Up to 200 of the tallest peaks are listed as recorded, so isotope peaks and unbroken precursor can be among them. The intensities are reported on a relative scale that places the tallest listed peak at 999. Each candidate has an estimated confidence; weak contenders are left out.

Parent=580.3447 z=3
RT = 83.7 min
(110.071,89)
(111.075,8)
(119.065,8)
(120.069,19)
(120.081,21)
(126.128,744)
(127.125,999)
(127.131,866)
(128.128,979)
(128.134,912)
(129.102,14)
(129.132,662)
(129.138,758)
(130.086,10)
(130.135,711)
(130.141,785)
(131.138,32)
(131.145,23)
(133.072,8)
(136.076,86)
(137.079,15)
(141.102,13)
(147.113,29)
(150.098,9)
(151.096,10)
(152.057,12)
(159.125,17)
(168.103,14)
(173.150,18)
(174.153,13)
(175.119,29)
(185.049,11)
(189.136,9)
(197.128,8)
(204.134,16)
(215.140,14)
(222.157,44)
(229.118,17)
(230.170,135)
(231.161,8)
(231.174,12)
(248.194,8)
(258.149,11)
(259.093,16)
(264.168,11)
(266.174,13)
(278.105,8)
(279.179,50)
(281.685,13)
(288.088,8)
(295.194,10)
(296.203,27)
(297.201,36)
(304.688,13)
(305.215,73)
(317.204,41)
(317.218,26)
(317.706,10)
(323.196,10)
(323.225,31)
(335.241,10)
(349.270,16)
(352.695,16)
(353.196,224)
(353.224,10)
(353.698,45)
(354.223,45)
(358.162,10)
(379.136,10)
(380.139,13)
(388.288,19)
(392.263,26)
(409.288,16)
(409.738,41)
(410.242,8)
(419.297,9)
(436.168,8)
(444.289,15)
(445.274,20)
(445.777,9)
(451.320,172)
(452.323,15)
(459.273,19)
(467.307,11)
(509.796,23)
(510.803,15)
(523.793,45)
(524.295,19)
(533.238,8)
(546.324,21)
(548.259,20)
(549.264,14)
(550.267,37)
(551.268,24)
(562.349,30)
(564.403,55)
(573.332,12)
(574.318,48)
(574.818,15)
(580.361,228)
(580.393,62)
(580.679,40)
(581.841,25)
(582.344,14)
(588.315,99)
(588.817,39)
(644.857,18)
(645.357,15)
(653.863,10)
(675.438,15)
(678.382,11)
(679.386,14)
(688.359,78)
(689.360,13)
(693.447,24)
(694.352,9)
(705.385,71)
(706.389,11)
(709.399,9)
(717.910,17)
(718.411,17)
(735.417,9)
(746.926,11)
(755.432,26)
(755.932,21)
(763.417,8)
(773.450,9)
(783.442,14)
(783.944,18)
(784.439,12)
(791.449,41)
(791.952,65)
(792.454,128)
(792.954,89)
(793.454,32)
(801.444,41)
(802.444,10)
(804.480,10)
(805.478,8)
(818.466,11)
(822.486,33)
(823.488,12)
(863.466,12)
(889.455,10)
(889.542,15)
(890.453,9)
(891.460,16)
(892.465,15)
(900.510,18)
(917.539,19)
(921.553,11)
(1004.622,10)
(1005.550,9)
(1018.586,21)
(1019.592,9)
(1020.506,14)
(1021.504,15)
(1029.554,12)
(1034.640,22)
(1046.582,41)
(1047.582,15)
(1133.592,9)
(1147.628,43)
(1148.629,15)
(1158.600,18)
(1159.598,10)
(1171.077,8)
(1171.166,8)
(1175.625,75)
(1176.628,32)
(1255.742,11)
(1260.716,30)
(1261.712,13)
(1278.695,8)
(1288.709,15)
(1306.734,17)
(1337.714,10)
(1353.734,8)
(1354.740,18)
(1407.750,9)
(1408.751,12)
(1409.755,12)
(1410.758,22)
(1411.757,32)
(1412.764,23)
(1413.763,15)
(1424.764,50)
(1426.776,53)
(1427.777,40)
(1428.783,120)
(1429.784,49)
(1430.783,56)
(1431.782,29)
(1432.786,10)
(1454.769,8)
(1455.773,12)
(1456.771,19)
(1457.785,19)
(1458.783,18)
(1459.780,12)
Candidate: [TMTpro]-REDLVEEIK[TMTpro] (prob. 0.99)
Calculated monoisotopic mass: 1738.0122 Da
Bonds covered: 7 of 8
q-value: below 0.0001
Precursor neutral mass: 1738.012 Da
Fragment matches: {"451.320": "y1", "564.403": "y2", "693.447": "y3", "822.486": "y4", "921.553": "y5", "1034.640": "y6", "231.161": "b1^2", "705.385": "b3", "353.196": "b3^2", "818.466": "b4", "409.738": "b4^2", "917.539": "b5", "459.273": "b5^2", "1046.582": "b6", "523.793": "b6^2", "1175.625": "b7", "588.315": "b7^2", "1288.709": "b8", "644.857": "b8^2", "675.438": "y3-H2O", "804.480": "y4-H2O", "573.332": "b2-NH3", "688.359": "b3-NH3", "801.444": "b4-NH3", "900.510": "b5-NH3", "1029.554": "b6-NH3", "1158.600": "b7-NH3", "889.542": "a5", "1018.586": "a6", "1147.628": "a7", "1260.716": "a8", "358.162": "internal EDL", "305.215": "intact tag", "126.128": "reporter", "127.125": "reporter", "127.131": "reporter", "128.128": "reporter", "128.134": "reporter", "129.132": "reporter", "129.138": "reporter", "130.135": "reporter", "130.141": "reporter", "131.138": "reporter", "131.145": "reporter", "353.698": "b3^2 13C", "410.242": "b4^2 13C", "452.323": "y1 13C", "524.295": "b6^2 13C", "588.817": "b7^2 13C", "645.357": "b8^2 13C", "689.360": "b3-NH3 13C", "706.389": "b3 13C", "802.444": "b4-NH3 13C", "805.478": "y4-H2O 13C", "823.488": "y4 13C", "1019.592": "a6 13C", "1047.582": "b6 13C", "1148.629": "a7 13C", "1159.598": "b7-NH3 13C", "1176.628": "b7 13C", "1261.712": "a8 13C"}

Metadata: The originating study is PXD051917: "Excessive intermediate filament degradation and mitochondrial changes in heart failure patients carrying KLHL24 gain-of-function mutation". The origin of the sample is Homo sapiens. Proteolysis was carried out with trypsin. How were the spectra acquired? On Orbitrap Exploris 480, using HCD.